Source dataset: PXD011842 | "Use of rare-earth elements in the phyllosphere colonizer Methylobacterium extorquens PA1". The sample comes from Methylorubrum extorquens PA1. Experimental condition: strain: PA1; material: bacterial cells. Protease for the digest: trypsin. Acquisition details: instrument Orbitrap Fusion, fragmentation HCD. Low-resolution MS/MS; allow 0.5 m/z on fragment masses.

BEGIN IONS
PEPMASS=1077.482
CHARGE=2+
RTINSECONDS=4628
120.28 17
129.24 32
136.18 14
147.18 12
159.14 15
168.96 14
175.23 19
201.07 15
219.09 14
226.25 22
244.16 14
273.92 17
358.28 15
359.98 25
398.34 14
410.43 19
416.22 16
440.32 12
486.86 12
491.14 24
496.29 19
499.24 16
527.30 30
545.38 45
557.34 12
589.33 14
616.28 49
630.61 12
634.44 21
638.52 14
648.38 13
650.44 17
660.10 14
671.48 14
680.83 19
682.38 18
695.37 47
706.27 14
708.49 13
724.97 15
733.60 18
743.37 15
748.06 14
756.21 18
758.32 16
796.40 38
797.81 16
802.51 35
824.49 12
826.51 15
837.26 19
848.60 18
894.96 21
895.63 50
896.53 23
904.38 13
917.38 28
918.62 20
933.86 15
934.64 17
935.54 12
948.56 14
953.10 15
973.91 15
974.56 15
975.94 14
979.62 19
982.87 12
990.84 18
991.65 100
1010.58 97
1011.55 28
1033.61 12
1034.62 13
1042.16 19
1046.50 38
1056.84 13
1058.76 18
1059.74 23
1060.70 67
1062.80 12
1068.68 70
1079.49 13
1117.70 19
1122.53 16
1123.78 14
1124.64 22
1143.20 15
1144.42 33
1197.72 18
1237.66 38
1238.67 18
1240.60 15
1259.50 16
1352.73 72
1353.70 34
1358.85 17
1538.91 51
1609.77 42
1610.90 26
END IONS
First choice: GDDKEAWDNIDVTGFMGQR (very high)
PTMs: none; Theoretical neutral mass: 2152.9484 Da; Bonds covered: 14 of 18; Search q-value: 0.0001; Organism: Methylorubrum extorquens; Measured neutral mass: 2152.949 Da; Order not shown by the fragments: G1-D2, D3-K4, M16-Q18
Peak labels: 991.65 y17^2; 1010.58 y9; 1352.73 y12; 1068.68 precursor-H2O^2; 1538.91 y13; 895.63 y8; 616.28 b6; 695.37 y6; 545.38 b5; 1609.77 y14; 796.40 y7; 1237.66 y11; 802.51 b7; 1353.70 y12 isotope; 1144.42 b10; 527.30 b5-H2O; 1011.55 y9 isotope; 917.38 b8; 1610.90 y14 isotope; 491.14 y4; 896.53 y8 isotope; 175.23 y1; 1238.67 y11 isotope; 120.28 immonium F; 1259.50 b11; 416.22 b4; 159.14 immonium W; 638.52 y5; 398.34 b4-H2O; 1123.78 y10